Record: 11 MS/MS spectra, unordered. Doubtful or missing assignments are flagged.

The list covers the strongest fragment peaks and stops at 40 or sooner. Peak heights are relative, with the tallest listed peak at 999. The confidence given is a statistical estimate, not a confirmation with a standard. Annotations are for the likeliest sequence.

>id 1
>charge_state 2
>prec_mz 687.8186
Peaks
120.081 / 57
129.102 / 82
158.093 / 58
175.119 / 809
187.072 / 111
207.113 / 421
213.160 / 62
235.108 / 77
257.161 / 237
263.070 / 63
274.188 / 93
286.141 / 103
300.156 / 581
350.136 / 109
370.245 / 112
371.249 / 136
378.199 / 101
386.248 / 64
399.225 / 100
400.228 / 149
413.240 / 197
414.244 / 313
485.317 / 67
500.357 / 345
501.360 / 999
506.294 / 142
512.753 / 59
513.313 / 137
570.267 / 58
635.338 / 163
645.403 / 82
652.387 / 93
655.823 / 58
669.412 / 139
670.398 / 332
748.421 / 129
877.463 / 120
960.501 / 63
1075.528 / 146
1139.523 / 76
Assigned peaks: 378.199 = y(4)+ | 506.294 = y(5)+ +K | 635.338 = y(6)+ +E | 748.421 = y(7)+ +I | 877.463 = y(8)+ +E | 512.753 = y(9)++ +M(ox) | 1139.523 = y(10)+ +D | 570.267 = y(10)++ | 235.108 = b(2)+ +SF | 350.136 = b(3)+ +D | 129.102 = y(1)-H2O+ | 960.501 = y(9)-CH4SO+ | 1075.528 = y(10)-CH4SO+ | 207.113 = a(2)+ | 120.081 = imm F
Candidate: SFDM(ox)EIEKGSSK selected as M+1
How sure: 0.99
Close rivals: none
Elemental formula: C57H92N14O23S
Order not fixed by the main ion series: S1-F2, G9-K12

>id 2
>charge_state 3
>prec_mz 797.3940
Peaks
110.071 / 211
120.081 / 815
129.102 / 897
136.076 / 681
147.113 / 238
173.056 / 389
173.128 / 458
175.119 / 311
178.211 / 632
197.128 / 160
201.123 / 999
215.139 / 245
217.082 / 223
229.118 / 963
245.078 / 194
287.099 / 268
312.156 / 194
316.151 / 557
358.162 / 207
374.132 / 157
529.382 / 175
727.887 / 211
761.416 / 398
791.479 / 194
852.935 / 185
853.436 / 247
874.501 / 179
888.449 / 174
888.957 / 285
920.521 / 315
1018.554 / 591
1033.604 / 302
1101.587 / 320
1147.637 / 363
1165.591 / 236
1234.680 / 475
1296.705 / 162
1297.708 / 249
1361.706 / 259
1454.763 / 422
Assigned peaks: no assignments
Candidate: no reliable match

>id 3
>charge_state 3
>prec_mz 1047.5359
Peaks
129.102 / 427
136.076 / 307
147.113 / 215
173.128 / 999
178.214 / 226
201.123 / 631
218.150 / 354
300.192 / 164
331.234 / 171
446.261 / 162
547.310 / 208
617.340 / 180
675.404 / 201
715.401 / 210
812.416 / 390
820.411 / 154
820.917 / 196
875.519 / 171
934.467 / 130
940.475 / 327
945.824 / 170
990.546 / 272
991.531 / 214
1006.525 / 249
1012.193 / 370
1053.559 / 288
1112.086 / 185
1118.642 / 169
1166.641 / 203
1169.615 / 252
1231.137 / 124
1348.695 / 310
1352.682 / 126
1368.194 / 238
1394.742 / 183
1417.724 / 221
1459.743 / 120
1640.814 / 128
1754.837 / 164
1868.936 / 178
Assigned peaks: 147.113 = y(1)+ +K | 218.150 = y(2)+ +A | 331.234 = y(3)+ +I | 446.261 = y(4)+ +D | 547.310 = y(5)+ +T | 675.404 = y(6)+ +K | 875.519 = y(8)+ +SI | 990.546 = y(9)+ +D | 1118.642 = y(10)+ +K | 617.340 = y(11)++ +D | 1348.695 = y(12)+ +D | 820.411 = y(14)++ +YQ | 1754.837 = y(15)+ +D | 934.467 = y(16)++ +L | 129.102 = y(1)-H2O+ | 201.123 = y(2)-NH3+ | 300.192 = int IVS | 136.076 = imm Y | 820.917 = y(14)++ 13C
Candidate: (ac)-SIVSDM(ox)LNQLLLDYQDDKDSIKTDIAK selected as M+1
How sure: 0.95
Close rivals: none
Elemental formula: C135H223N33O50S
Order not fixed by the main ion series: S1-L11, Y14-Q15, S20-I21

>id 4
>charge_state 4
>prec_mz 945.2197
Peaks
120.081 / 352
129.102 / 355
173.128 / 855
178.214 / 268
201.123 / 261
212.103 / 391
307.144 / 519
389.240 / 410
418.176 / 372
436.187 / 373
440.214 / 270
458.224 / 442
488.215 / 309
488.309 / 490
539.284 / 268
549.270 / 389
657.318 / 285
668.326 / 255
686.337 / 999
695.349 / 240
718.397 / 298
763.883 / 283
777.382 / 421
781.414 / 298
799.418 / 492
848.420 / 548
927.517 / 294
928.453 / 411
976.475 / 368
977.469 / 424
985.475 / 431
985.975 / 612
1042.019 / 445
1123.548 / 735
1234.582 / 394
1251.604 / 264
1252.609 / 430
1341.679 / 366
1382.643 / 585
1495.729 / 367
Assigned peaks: no assignments
Candidate: no confident match

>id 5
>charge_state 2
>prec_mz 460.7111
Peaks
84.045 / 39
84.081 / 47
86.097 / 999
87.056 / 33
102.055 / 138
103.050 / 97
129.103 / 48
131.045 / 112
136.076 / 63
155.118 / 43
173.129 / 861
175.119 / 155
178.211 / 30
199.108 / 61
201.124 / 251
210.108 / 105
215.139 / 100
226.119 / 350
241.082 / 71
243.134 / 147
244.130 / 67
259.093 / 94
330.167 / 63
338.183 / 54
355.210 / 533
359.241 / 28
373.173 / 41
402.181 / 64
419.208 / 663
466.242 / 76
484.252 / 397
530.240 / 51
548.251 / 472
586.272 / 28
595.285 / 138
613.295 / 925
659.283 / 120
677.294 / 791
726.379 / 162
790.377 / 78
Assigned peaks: 175.119 = y(1)+ +R | 419.208 = y(3)+ +PM(ox) | 548.251 = y(4)+ +E | 677.294 = y(5)+ +E | 790.377 = y(6)+ +L | 243.134 = b(2)+ +(ac)-SL | 355.210 = y(3)-CH4SO+ | 402.181 = y(3)-NH3+ | 484.252 = y(4)-CH4SO+ | 530.240 = y(4)-H2O+ | 613.295 = y(5)-CH4SO+ | 659.283 = y(5)-H2O+ | 726.379 = y(6)-CH4SO+ | 102.055 = a(1)+ | 215.139 = a(2)+ | 241.082 = int EE-H2O | 259.093 = int EE | 84.045 = imm E-H2O | 86.097 = imm L/I
Candidate: (ac)-SLEEPM(ox)R selected as M+1
How sure: 0.90
Close rivals: none
Elemental formula: C37H62N10O15S
Order not fixed by the main ion series: P5-M6

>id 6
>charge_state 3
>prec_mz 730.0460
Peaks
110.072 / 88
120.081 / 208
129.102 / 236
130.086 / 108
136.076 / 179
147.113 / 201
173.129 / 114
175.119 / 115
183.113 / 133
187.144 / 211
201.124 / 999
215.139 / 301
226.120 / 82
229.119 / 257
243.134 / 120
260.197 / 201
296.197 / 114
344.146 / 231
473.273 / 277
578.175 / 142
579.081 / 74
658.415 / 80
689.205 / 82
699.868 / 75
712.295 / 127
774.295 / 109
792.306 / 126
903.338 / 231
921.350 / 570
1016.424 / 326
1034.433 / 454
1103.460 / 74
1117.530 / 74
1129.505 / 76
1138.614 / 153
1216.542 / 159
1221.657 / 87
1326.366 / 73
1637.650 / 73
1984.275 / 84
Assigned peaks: no assignments
Candidate: unassigned

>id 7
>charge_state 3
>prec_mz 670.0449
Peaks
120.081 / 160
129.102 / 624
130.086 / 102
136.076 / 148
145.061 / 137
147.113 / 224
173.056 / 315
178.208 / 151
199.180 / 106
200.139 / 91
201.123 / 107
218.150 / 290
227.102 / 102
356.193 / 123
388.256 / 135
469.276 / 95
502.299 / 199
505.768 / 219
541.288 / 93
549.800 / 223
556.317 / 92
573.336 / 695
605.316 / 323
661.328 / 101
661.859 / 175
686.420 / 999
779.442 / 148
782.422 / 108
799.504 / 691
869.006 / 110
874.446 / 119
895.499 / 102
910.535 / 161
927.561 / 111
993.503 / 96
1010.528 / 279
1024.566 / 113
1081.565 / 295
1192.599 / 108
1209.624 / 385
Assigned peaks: 147.113 = y(1)+ +K | 218.150 = y(2)+ +A | 388.256 = y(4)+ +GI | 502.299 = y(5)+ +N | 573.336 = y(6)+ +A | 686.420 = y(7)+ +I | 799.504 = y(8)+ +I | 927.561 = y(9)+ +Q | 869.006 = y(16)++ | 895.499 = b(16)++ | 129.102 = y(1)-H2O+ | 130.086 = y(1)-NH3+ | 200.139 = y(2)-H2O+ | 201.123 = y(2)-NH3+ | 910.535 = y(9)-NH3+ | 227.102 = int PE | 356.193 = int IANG
Candidate: (ac)-EVKRPELDAQIIANGIAK selected as M+1
How sure: 0.80
Close rivals: (ac)-EVKRPELDAQ(deam)IIANGIAK, 0.15

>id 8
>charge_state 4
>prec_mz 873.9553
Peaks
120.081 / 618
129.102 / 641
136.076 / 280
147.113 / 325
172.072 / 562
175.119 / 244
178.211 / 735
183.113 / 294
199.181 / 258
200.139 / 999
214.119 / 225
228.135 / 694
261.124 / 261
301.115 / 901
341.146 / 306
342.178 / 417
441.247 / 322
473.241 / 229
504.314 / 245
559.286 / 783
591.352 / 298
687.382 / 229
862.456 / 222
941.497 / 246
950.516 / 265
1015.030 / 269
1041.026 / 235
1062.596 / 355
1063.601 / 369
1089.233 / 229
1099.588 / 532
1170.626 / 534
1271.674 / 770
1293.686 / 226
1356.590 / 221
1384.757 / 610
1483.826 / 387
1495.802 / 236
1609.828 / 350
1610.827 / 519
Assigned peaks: no assignments
Candidate: unassigned

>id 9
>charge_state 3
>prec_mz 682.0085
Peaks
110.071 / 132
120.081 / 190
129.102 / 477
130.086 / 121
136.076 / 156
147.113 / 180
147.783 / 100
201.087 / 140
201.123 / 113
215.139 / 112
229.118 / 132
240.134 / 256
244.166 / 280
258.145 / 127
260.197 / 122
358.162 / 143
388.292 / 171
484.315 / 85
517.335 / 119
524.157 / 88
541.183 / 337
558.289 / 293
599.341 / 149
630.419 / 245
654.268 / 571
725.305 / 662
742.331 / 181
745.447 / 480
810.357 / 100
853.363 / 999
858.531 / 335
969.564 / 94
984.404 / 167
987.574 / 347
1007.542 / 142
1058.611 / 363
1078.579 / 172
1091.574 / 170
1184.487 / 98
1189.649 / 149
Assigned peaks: no assignments
Candidate: no reliable match

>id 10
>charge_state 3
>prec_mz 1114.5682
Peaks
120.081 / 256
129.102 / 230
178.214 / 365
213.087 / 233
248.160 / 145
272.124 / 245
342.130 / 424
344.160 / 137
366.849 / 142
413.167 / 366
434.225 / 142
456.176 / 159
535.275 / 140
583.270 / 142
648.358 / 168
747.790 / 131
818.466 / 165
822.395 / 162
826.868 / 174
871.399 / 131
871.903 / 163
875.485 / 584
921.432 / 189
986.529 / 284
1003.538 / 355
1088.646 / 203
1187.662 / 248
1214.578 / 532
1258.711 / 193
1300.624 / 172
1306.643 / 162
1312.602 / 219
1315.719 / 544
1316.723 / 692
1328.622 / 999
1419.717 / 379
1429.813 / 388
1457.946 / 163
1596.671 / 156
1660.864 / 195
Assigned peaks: no assignments
Candidate: unassigned

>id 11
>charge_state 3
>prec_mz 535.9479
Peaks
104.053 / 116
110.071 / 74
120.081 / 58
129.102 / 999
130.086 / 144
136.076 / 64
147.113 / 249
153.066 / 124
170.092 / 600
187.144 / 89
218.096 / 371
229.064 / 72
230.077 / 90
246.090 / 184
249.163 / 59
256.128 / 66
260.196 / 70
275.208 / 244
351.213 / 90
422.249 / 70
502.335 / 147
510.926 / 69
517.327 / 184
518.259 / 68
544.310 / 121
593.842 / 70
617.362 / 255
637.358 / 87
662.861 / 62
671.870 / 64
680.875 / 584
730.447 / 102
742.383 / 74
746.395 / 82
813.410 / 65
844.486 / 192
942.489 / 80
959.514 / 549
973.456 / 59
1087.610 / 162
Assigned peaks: 147.113 = y(1)+ +K | 275.208 = y(2)+ +K | 502.335 = y(4)+ +NI | 617.362 = y(5)+ +D | 730.447 = y(6)+ +I | 844.486 = y(7)+ +N | 959.514 = y(8)+ +N(deam) | 1087.610 = y(9)+ +K | 544.310 = y(9)++ | 593.842 = y(10)++ +V | 637.358 = y(11)++ +S | 680.875 = y(12)++ +S | 746.395 = y(13)++ +M | 246.090 = b(2)+ +NM | 129.102 = y(1)-H2O+ | 130.086 = y(1)-NH3+ | 942.489 = y(8)-NH3+ | 671.870 = y(12)-H2O++ | 229.064 = b(2)-NH3+ | 218.096 = a(2)+ | 230.077 = int N(deam)N | 104.053 = imm M
Candidate: NMSSVKN(deam)NIDNIKK
How sure: 0.95
Close rivals: NMSSVKNN(deam)IDNIKK, 0.05
Elemental formula: C66H116N20O24S
Order not fixed by the main ion series: N11-I12

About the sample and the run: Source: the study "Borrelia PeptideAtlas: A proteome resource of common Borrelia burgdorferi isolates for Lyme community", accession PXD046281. The biological source of the sample is Borreliella burgdorferi.